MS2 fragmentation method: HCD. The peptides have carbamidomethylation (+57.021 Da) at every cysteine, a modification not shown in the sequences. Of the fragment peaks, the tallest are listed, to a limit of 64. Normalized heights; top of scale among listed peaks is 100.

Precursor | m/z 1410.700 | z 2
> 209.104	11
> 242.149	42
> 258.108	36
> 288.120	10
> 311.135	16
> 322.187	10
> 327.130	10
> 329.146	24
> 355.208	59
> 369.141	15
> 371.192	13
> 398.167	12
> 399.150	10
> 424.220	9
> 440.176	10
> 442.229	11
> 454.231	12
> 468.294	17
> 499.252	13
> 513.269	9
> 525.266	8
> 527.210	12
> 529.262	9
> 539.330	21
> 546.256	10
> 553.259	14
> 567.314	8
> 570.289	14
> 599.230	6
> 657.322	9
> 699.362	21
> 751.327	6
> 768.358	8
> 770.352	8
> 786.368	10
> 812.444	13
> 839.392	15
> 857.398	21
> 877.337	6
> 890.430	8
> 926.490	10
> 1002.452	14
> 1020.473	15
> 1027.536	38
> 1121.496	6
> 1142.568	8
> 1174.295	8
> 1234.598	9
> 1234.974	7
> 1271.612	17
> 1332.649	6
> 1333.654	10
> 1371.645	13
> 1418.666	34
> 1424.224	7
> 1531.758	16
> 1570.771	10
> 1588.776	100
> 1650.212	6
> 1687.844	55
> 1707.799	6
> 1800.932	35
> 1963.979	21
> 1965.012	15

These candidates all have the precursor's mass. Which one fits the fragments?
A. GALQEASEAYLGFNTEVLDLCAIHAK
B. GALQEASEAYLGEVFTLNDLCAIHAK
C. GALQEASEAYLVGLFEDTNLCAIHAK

C, namely GALQEASEAYLVGLFEDTNLCAIHAK. Ion matches (b and y): 15 for A, 16 for B and 22 for C.

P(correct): 0.95
Marked peaks: y14 (1588.78) | y3 (355.21) | y15 (1687.84) | b3 (242.15) | y9 (1027.54) | int QE (258.11) | y16 (1800.93) | y12 (1418.67) | int QEA (329.15) | y17 (1963.98) | b9 (857.40) | y6 (699.36) | y5 (539.33) | y4 (468.29) | y11 (1271.61) | y13 (1531.76) | int QEA-H2O (311.14) | b9-H2O (839.39) | b10 (1020.47) | b6 (570.29) | b6-NH3 (553.26) | b10-H2O (1002.45) | b5 (499.25) | y7 (812.44) | int LQE (371.19) | int ALQE (442.23) | int HA (209.10) | int EAS (288.12) | y14-H2O (1570.77) | b8 (786.37) | int AIH (322.19) | y8 (926.49) | b7 (657.32) | y10 (1142.57) | b8-H2O (768.36)